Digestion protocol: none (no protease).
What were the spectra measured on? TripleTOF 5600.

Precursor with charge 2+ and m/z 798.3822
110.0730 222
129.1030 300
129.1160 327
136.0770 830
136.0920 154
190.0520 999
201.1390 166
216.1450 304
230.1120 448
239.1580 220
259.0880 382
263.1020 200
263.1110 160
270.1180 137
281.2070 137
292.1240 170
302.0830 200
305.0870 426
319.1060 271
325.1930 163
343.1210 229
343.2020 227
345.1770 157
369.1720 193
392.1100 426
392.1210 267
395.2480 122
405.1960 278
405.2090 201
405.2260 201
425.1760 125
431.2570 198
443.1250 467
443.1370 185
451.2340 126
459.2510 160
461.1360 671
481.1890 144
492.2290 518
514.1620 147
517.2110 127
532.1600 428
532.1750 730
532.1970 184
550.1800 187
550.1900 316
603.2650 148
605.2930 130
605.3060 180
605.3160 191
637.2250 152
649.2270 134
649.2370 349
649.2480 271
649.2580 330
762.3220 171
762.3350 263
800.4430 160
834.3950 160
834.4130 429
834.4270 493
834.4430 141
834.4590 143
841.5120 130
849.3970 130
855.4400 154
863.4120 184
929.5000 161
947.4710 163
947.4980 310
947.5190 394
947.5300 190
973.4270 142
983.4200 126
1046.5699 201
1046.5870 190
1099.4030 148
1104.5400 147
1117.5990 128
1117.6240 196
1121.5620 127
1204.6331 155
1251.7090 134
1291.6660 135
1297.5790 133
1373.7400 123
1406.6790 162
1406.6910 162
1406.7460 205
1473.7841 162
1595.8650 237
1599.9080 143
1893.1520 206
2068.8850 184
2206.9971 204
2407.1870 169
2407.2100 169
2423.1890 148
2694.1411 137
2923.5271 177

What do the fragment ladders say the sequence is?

Precursor record: m/z 798.3822 | charge 2+ | neutral mass 1594.750 Da.

y series, C-terminal residue first, counted from water plus a proton (19.018):
y(n) 405.1960: +386.1782 = an open gap
y(n) 492.2290: +87.0330 = S
y(n) 605.3160: +113.0870 = L/I
y(n) 834.4270: +229.1110 = possibly Q + T (order not shown)
y(n) 947.4980: +113.0710 = L/I
y(n) 1046.5699: +99.0719 = V
y(n) 1117.5990: +71.0291 = A
y(n) 1204.6331: +87.0341 = S
y(n) 1291.6660: +87.0329 = S
y(n) 1406.6910: +115.0250 = D
Remainder from the last y ion to MH+: 189.07 = M(+15.99) with the terminal +42.01

Stepping through the b ions from the N-terminus, beginning from a proton (1.007):
b1 190.0520: +189.0447 = M(+15.99) with the terminal +42.01
b3 392.1100: +202.0580 = possibly A + M, or C + V, or D + S (order not shown)
b5 550.1800: +158.0700 = possibly A + S, or G + T (order not shown)
b6 649.2480: +99.0680 = V
b7 762.3350: +113.0870 = L/I
b(n) 1104.5400: +342.2050 = an open gap

These singly charged ions give only part of the sequence: (+42.01)-M(+15.99)DSSAVL{229.1110}LS{386.1782}. I and L are not distinguished.

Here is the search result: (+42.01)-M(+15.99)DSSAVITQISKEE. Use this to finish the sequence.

- TQ: calculated 229.106, observed 229.1110
- KEE: calculated 386.180, observed 386.1782
Peptide mass: 1594.740 Da (calculated).

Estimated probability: 99%
Labelled peaks:
* 190.0520 = b_1
* 259.0880 = y_2-H2O
* 345.1770 = internal-SKE
* 392.1100 = b_3
* 405.1960 = y_3
* 461.1360 = b_4-H2O
* 492.2290 = y_4
* 532.1750 = b_5-H2O
* 550.1800 = b_5
* 605.3160 = y_5
* 649.2480 = b_6
* 762.3350 = b_7
* 834.4270 = y_7
* 929.5000 = y_8-H2O
* 947.4980 = y_8
* 973.4270 = b_9-H2O
* 1046.5699 = y_9
* 1104.5400 = b_10
* 1117.5990 = y_10
* 1204.6331 = y_11
* 1291.6660 = y_12
* 1406.6910 = y_13